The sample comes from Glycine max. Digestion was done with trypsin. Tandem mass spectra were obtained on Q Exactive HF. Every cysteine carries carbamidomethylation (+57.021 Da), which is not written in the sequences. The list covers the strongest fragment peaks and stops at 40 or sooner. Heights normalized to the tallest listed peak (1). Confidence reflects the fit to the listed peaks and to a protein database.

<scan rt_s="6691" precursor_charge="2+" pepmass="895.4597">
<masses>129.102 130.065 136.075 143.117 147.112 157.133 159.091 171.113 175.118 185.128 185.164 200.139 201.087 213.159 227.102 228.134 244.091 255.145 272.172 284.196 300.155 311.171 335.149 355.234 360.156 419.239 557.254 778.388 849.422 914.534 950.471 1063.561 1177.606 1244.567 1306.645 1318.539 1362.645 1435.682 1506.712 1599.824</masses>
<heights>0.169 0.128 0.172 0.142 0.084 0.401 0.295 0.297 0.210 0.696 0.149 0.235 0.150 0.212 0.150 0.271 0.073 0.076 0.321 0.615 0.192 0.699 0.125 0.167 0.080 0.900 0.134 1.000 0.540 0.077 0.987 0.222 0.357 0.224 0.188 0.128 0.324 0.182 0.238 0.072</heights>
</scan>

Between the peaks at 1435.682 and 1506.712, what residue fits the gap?
Peak-to-peak difference 71.030; matches alanine (A), residue mass 71.037.

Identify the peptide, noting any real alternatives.
AIVAEENLTAPFDFPR (very strong)

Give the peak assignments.
778.388	y6
950.471	y8
419.239	y3
185.128	b2
284.196	b3
849.422	y7
157.133	a2
1177.606	y10
272.172	y2
171.113	internal VA
228.134	internal NL
1506.712	y13
200.139	internal NL-CO
1063.561	y9
213.159	internal IV
175.118	y1
300.155	internal VAE
1306.645	y11
1435.682	y12
355.234	b4
201.087	internal AE
185.164	internal IV-CO
143.117	internal VA-CO
360.156	internal PFD
255.145	y2-NH3
244.091	internal EN

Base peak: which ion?
m/z 778.388 is due to y6, that is, the last 6 residues (PFDFPR), charge 1+.

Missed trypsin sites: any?
There are none.

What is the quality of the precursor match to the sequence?
The calculated m/z is 895.4596, so the error is +0.1 ppm.

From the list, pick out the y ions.
y1, y2, y3, y6, y7, y8, y9, y10, y11, y12 and y13.